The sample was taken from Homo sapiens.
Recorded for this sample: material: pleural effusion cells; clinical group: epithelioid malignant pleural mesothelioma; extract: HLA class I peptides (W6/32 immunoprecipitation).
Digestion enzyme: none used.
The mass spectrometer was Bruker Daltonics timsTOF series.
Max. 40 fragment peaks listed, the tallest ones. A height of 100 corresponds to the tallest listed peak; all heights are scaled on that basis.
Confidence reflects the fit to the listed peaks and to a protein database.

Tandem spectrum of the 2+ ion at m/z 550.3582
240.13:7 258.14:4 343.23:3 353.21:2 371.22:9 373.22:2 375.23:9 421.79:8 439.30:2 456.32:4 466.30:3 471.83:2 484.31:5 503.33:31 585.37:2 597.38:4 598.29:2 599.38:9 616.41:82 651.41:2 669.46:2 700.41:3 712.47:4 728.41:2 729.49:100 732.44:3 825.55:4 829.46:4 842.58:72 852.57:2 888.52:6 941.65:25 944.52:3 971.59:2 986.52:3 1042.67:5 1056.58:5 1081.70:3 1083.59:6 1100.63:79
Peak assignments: {"b3-H2O": 240.13, "b3": 258.14, "a4": 343.23, "b4-H2O": 353.21, "b4": 371.22, "y3": 375.23, "y7++": 421.79, "a5": 456.32, "b5-H2O": 466.30, "b5": 484.31, "y4": 503.33, "b6": 597.38, "y5-NH3": 599.38, "y5": 616.41, "y6-NH3": 712.47, "y6": 729.49, "y7-NH3": 825.55, "y7": 842.58, "y8": 941.65, "y9": 1042.67}
Sequence: GTVLIIKSLR
P(correct): 99%
Lower-ranked matches: none
Mods: none; Formula: C50H94N14O13; Calculated mass: 1098.7125 Da; Intensity explained: 75%; Bond coverage: 7 of 9; Precursor neutral mass: 1098.702 Da